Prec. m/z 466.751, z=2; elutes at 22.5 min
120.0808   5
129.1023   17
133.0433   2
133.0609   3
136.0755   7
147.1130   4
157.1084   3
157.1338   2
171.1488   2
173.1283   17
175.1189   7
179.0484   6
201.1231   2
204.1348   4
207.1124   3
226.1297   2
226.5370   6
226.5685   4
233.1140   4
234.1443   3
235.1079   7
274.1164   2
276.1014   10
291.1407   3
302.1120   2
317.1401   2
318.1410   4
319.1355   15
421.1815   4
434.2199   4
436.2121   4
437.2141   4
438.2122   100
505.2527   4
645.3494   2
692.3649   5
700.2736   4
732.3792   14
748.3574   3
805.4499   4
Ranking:
1) SISGYHIR: 0.45
2) anything else: 0.55
Measured neutral mass: 931.487 Da
Peak labels: 175.1189 y1, 645.3494 y5, 732.3792 y6, 201.1231 b2, 157.1084 y1-H2O, 173.1283 a2, 136.0755 Imm-Y

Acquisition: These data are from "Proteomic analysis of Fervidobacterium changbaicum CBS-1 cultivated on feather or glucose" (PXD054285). Taxon: Fervidobacterium changbaicum. Recorded for this sample: strain: CBS-1; genome: CP026721. Proteins were subjected to digestion with trypsin. Instrument used: Orbitrap Exploris 480.